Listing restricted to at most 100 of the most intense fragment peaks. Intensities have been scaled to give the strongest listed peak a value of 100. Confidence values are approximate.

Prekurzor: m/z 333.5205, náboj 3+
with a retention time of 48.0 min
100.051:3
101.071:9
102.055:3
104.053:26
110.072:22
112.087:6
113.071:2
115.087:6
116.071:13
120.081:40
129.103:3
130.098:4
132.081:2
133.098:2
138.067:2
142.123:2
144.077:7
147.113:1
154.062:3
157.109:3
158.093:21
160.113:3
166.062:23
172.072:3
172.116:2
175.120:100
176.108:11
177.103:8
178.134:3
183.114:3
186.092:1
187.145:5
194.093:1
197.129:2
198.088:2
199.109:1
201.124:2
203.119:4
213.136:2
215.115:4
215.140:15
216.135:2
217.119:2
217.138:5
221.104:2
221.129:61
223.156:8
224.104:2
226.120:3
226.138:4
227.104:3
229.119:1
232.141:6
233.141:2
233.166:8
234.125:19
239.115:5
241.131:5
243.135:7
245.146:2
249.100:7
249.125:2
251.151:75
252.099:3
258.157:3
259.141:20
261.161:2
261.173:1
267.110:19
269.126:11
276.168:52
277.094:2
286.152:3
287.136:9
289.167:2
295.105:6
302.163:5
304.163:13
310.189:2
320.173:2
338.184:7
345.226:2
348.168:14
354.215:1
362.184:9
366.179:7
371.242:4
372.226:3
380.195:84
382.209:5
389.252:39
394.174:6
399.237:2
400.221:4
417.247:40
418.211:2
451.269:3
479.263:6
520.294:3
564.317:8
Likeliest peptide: IHEVMITR [0.99]
PTMs: none | Elemental formula: C43H75N13O12S | Calculated mass: 997.5379 Da | Precursor error: +1.8 ppm | Share of listed intensity explained: 56% | Backbone bonds with an ion: 6 of 7 | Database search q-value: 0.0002 | Taxon: Fusobacterium nucleatum | Order not shown by the fragments: I1-H2
Ion assignments: imm(E) (102.055), imm(M) (104.053), imm(H) (110.072), imm(R-NH3) (112.087), y1-H2O (157.109), y1-NH3 (158.093), y1 (175.120), int. IT-CO (187.145), int. IT-H2O (197.129), int. EV-CO (201.124), int. IT (215.140), a2 (223.156), int. EV (229.119), b2-H2O (233.141), int. HE-CO (239.115), int. HE-H2O (249.100), b2 (251.151), y2-H2O (258.157), y2-NH3 (259.141), int. HE (267.110), y2 (276.168), int. HEV-H2O (348.168), b3-H2O (362.184), int. HEV (366.179), y3-H2O (371.242), y3-NH3 (372.226), b3 (380.195), y3 (389.252), a4 (451.269), b4 (479.263), y4 (520.294)

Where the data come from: Sample source (organism): Fusobacterium nucleatum subsp. nucleatum ATCC 23726. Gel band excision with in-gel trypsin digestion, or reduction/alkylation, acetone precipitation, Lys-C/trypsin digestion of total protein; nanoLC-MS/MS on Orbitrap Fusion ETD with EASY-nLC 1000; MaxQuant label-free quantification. Conditions of this sample: strain: ATCC 23726; material: cells; genome: NZ_CP028109.1. Protein digestion was performed with trypsin. Instrument: Orbitrap Fusion (fragmentation by HCD).